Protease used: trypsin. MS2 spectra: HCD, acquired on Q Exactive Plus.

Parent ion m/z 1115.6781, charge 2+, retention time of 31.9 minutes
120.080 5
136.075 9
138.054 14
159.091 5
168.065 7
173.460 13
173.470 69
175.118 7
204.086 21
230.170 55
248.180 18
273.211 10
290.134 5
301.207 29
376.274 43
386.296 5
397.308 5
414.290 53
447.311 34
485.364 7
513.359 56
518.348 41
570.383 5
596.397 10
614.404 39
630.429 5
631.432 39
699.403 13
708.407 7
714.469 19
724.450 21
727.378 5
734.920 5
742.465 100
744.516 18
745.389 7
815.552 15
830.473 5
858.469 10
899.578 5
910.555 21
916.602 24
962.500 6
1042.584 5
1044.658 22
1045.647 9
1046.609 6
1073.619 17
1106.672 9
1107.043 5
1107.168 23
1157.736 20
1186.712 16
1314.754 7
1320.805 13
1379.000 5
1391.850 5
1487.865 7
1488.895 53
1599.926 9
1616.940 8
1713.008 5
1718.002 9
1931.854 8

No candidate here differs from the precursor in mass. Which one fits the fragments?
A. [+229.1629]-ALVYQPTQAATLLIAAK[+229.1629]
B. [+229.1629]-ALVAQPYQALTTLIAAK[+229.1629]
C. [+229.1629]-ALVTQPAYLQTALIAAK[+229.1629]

The answer is [+229.1629]-ALVTQPAYLQTALIAAK[+229.1629], option C. b and y ion matches: 11 for A, 11 for B and 24 for C.

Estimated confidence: 0.99
Labelled peaks: 376.274 -> y1 +K[+229.1629], 447.311 -> y2 +A, 518.348 -> y3 +A, 631.432 -> y4 +I, 744.516 -> y5 +L, 815.552 -> y6 +A, 916.602 -> y7 +T, 1044.658 -> y8 +Q, 1157.736 -> y9 +L, 1320.805 -> y10 +Y, 1391.850 -> y11 +A, 1488.895 -> y12 +P, 1616.940 -> y13 +Q, 1718.002 -> y14 +T, 301.207 -> b1 +[+229.1629]-A, 414.290 -> b2 +L, 513.359 -> b3 +V, 614.404 -> b4 +T, 742.465 -> b5 +Q, 910.555 -> b7 +PA, 1073.619 -> b8 +Y, 1314.754 -> b10 +LQ, 1599.926 -> b13 +TAL, 1713.008 -> b14 +I, 899.578 -> y7-NH3, 596.397 -> b4-H2O, 724.450 -> b5-H2O, 273.211 -> a1, 386.296 -> a2, 485.364 -> a3, 714.469 -> a5, 1106.672 -> p-H2O^2, 1107.168 -> p-NH3^2, 136.075 -> Imm-Y, 230.170 -> whole tag